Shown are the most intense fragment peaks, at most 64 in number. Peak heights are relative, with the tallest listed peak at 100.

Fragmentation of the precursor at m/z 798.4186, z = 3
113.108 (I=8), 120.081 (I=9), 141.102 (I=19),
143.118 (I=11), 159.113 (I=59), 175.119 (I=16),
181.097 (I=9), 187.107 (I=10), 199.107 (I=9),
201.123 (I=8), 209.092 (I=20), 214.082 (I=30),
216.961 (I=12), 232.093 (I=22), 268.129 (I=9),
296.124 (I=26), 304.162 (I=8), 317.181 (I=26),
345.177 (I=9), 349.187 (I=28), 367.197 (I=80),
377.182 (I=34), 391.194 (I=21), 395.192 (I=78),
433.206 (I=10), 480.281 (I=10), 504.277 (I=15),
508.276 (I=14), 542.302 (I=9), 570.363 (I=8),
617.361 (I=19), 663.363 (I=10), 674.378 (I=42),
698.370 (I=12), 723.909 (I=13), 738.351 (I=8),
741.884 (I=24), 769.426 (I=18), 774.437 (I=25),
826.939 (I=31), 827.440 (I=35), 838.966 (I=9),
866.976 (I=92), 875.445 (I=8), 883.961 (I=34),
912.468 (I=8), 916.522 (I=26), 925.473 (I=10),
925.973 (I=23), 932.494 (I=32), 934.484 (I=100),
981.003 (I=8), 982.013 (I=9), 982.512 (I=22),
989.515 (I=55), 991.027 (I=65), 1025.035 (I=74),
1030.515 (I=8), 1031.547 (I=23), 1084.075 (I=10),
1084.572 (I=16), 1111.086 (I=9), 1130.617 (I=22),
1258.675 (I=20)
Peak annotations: 159.11 -> SV-CO internal, 175.12 -> y(1), 187.11 -> SV internal, 199.11 -> a(2), 201.12 -> LS internal, 209.09 -> b(2)-H2O, 296.12 -> b(3)-H2O, 304.16 -> y(2), 391.19 -> y(3), 395.19 -> b(4)-H2O, 504.28 -> y(4), 508.28 -> b(5)-H2O, 617.36 -> y(5), 698.37 -> y(11)++, 741.88 -> y(12)++, 826.94 -> y(14)++, 827.44 -> y(14)++ isotope, 875.45 -> y(15)-NH3++, 883.96 -> y(15)++, 916.52 -> y(7), 925.47 -> y(16)-H2O++, 925.97 -> y(16)-NH3++, 934.48 -> y(16)++, 982.01 -> y(17)-H2O++, 982.51 -> y(17)-NH3++, 991.03 -> y(17)++, 1031.55 -> y(8), 1084.08 -> y(19)++, 1084.57 -> y(19)++ isotope, 1130.62 -> y(9), 1258.68 -> y(10)
First choice: EPSVITNGLSHQVDGK(gg)ILSER (98%)
Modifications: a diglycine remnant of ubiquitin on K16
Molecular formula: C101H169N31O36
Explained intensity: 51%
Bonds covered: 16 of 20
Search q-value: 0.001

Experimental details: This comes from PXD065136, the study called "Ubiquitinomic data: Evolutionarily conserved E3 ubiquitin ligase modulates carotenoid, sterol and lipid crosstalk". Taxon: Phaffia rhodozyma. Sample conditions: strain: CBS 6938; genotype: wild type; material: cells; time: 12 h culture; extract: K-ε-GG ubiquitin remnant peptide enrichment. Enzyme used for proteolysis: trypsin. Instrument: Q Exactive HF-X; fragmentation: HCD.